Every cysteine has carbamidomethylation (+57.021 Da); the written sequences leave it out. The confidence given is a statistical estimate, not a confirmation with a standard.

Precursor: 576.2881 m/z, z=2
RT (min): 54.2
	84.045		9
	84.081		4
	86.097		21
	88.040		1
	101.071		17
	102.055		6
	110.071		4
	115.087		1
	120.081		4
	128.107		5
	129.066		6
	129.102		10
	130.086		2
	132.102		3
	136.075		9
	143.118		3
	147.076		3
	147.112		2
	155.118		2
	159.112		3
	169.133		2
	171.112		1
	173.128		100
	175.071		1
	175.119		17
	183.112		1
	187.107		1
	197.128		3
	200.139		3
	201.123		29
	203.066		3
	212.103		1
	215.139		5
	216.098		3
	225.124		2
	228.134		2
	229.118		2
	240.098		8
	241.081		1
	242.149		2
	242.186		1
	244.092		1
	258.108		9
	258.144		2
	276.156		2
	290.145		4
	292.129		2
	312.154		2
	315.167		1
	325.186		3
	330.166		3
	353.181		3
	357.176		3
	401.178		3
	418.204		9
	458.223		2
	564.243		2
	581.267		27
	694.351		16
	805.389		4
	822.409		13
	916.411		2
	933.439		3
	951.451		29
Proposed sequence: SLEQLDQYR
Estimated probability: 0.99
Monoisotopic mass: 1150.5619 Da
Mass error: -0.2 ppm
Bond coverage: 5 of 8
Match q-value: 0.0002
Peaks accounted for: {"imm(E-H2O)": 84.05, "imm(L/I)": 86.10, "imm(D)": 88.04, "imm(Q)": 101.07, "imm(E)": 102.06, "imm(Y)": 136.08, "a2": 173.13, "y1": 175.12, "b2-H2O": 183.11, "b2": 201.12, "internal DQ-CO": 216.10, "internal LD": 229.12, "internal EQ-H2O": 240.10, "internal QL": 242.15, "internal DQ": 244.09, "internal EQ": 258.11, "internal QY": 292.13, "b3-H2O": 312.15, "b3": 330.17, "internal QLD": 357.18, "b4": 458.22, "y4-NH3": 564.24, "y4": 581.27, "y5": 694.35, "y6-NH3": 805.39, "y6": 822.41, "y7-H2O": 933.44, "y7": 951.45}

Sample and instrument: The sample analysed here came from Danio rerio. Recorded for this sample: material: whole larvae; time: 6 days post fertilization. Digestion protease: trypsin. Data acquired on Q Exactive.